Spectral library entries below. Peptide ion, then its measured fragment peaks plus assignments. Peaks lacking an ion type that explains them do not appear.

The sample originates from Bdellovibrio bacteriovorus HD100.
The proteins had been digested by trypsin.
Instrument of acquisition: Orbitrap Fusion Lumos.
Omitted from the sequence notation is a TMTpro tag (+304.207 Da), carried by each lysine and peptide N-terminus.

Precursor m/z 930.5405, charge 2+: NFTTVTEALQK
451.320 999 y1;
867.493 875 b5;
993.589 791 y6;
763.497 778 y4;
1097.574 692 b7;
305.214 605 tag ion;
922.025 593 parent-17^2;
768.420 582 b4;
692.462 579 y3;
1193.708 577 y8;
1168.608 569 b8;
667.373 420 b3;
579.377 417 y2;
566.330 416 b2;
1281.702 411 b9;
419.257 406 b1;
892.544 360 y5;
968.531 360 b6;
538.332 318 a2;
1092.642 316 y7
Estimated confidence: 99%

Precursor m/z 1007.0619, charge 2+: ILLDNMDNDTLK
418.297 999 b1;
451.318 694 y1;
644.464 411 b3;
759.490 399 b4;
531.382 388 b2;
305.213 359 tag ion;
873.535 344 b5;
1369.665 279 y9;
665.453 273 y3;
1348.672 259 b9;
1119.605 237 b7;
1595.815 223 y11;
1482.728 197 y10;
390.303 195 a1;
564.409 173 y2
Estimated confidence: 99%